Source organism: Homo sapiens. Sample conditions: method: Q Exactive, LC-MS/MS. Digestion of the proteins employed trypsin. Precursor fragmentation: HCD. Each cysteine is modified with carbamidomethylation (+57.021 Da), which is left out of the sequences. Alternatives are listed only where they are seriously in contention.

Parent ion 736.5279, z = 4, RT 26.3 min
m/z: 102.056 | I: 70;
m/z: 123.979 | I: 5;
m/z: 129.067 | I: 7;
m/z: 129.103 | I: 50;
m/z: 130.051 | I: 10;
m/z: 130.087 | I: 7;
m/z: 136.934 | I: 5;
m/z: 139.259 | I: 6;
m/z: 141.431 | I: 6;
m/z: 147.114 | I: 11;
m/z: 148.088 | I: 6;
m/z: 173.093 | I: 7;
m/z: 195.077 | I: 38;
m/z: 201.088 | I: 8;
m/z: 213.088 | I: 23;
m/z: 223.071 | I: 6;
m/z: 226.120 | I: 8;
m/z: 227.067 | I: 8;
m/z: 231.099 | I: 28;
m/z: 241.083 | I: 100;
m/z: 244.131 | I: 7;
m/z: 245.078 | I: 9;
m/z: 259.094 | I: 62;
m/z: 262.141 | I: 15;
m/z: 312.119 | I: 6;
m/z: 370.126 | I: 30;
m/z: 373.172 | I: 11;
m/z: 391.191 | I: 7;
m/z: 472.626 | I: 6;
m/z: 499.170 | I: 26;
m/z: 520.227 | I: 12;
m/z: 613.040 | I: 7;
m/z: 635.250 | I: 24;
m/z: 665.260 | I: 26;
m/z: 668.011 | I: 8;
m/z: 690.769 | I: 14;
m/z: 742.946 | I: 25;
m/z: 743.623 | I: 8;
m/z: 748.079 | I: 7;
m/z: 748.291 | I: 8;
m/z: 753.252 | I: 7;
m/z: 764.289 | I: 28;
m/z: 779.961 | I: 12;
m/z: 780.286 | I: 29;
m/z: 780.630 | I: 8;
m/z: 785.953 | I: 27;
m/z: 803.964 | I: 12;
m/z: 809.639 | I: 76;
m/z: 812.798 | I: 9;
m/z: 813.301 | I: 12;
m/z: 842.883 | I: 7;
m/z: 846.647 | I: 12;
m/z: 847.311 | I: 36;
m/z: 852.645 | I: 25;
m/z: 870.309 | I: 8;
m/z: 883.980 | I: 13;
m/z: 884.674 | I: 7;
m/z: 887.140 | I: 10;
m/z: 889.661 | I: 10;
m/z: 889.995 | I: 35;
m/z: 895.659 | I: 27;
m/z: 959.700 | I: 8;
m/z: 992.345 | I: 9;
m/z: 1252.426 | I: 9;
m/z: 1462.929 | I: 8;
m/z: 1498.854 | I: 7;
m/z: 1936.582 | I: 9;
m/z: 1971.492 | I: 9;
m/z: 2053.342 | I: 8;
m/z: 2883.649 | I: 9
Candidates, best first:
1. EEEEAEDKEDDEDKDEDEEDEEDK: 99%
Mods: none
Molecular formula: C113H167N27O65
Bond coverage: 16 of 23
Protein's organism: Homo sapiens
Order taken from the database: D7-K8, E9-D10, D15-E18
Fragment ions:
mz,ion
102.056,a1
129.103,y1-H2O
130.087,y1-NH3
147.114,y1
173.093,int EA-CO
201.088,int EA
227.067,int ED-H2O
231.099,a2
241.083,b2-H2O
244.131,y2-H2O
245.078,int ED
259.094,b2
262.141,y2
370.126,b3-H2O
373.172,y3-H2O
499.170,b4-H2O
520.227,y4
635.250,y5
690.769,y11^2+
742.946,y18^3+
748.291,y12^2+
764.289,y6
785.953,y19^3+
809.639,y20^3+
812.798,y13^2+
813.301,y13^2+ 13C
852.645,y21^3+
870.309,y14^2+
895.659,y22^3+
992.345,y16^2+
1252.426,y10